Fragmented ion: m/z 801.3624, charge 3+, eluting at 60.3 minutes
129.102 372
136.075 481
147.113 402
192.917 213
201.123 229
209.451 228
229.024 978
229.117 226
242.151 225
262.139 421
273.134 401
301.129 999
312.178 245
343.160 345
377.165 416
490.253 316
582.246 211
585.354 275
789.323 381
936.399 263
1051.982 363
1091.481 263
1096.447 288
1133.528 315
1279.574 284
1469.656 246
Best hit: HYTVGSYDSLTSHSDYVIDDK [0.90]
Modified residues: none; Elemental formula: C105H152N26O39; Calculated mass: 2401.0710 Da; Explained intensity: 48%; Cleavages seen: 6 of 20; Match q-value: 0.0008; Source protein: SH3 and multiple ankyrin repeat domains protein 3 (SHANK3, Q9BYB0); Location: 625-645; Species: Homo sapiens; Order not fixed by the main ion series: H1-Y2, T3-L10, T11-V17
Assignments: 301.129 b2+, 136.075 imm Y, 262.139 y2+, 377.165 y3+, 147.113 y1+, 273.134 a2+, 129.102 y1-H2O+, 490.253 y4+, 1279.574 y11+, 201.123 internal TV, 229.117 internal ID

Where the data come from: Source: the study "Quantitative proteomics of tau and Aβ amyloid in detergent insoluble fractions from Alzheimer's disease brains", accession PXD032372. In terms of species, the sample is from Homo sapiens. Sample details: material: frontal cortex; clinical group: Alzheimer's disease. Proteolytic enzyme: trypsin. For these measurements the instrument was Orbitrap Eclipse and fragmentation was done by HCD.